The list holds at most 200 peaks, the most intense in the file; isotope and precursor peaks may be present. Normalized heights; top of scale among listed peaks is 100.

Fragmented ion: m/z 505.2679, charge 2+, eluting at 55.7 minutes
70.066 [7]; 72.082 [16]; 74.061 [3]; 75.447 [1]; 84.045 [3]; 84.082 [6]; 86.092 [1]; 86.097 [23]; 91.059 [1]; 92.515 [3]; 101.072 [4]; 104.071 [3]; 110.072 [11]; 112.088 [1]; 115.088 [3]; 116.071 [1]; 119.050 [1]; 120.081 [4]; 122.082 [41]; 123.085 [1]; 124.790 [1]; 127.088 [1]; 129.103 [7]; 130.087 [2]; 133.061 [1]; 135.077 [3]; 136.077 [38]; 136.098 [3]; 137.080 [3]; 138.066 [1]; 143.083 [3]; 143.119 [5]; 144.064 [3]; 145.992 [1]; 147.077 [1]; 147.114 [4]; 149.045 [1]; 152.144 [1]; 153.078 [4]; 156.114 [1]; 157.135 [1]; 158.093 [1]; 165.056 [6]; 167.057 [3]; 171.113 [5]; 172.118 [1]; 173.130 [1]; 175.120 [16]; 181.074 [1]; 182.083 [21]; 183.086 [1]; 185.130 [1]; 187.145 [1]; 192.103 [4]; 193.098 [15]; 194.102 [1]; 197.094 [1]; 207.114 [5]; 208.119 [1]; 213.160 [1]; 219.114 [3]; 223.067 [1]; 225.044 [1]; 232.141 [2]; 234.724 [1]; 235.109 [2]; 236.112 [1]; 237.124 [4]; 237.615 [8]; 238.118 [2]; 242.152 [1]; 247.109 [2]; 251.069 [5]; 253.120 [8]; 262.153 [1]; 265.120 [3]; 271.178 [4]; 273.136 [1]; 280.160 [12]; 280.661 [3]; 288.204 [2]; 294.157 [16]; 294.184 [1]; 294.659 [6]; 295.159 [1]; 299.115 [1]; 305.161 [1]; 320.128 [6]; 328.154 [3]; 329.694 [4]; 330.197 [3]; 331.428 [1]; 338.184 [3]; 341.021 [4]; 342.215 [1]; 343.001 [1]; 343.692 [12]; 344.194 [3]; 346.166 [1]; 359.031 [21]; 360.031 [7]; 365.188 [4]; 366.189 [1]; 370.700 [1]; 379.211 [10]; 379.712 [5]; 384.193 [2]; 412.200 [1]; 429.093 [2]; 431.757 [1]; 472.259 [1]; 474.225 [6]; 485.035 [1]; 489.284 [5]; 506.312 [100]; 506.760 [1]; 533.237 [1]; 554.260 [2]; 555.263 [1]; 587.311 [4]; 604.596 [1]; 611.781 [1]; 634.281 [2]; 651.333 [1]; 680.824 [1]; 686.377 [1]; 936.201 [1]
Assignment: HAHQLVAAY (confidence 98%)
Modifications: none; Formula: C46H68N14O12; Calculated monoisotopic mass: 1008.5141 Da; Mass error: +7.1 ppm; Matched intensity: 34%; Bond coverage: 6 of 8; Species: Ixodes scapularis; Neutral mass: 1008.521 Da; Cleavage: one end was not made by the enzyme; Order not shown by the fragments: H1-H3
Annotation: 72.08 imm(V) | 84.05 imm(Q-NH3) | 86.10 imm(L/I) | 101.07 imm(Q) | 110.07 imm(H) | 136.08 imm(Y) | 137.08 imm(Y) 13C | 182.08 y1 | 183.09 y1 13C | 235.11 y2-H2O | 237.62 b4++ | 238.12 b4++ 13C | 242.15 internal-VAA | 253.12 y2 | 294.16 b5++ | 294.66 b5++ 13C | 295.16 b5++ 13C2 | 328.15 b3-H2O | 343.69 b6++ | 344.19 b6++ 13C | 346.17 b3 | 370.70 b7-NH3++ | 379.21 b7++ | 379.71 b7++ 13C | 474.23 b4 | 587.31 b5 | 686.38 b6

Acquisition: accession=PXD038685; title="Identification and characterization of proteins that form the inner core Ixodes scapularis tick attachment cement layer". The study covers Ixodes scapularis and Oryctolagus cuniculus. Laser-captured cement from skin cryosections extracted in urea buffer, reduced (TCEP), alkylated (iodoacetamide), trypsin-digested in solution; nanoflow reversed-phase C18 LC-MS/MS on Easy NanoLC II with Q Exactive, searched against tick and rabbit proteins. The sample: extract: urea protein extract, trypsin digest. The digesting enzyme was trypsin. Acquired on Q Exactive HF.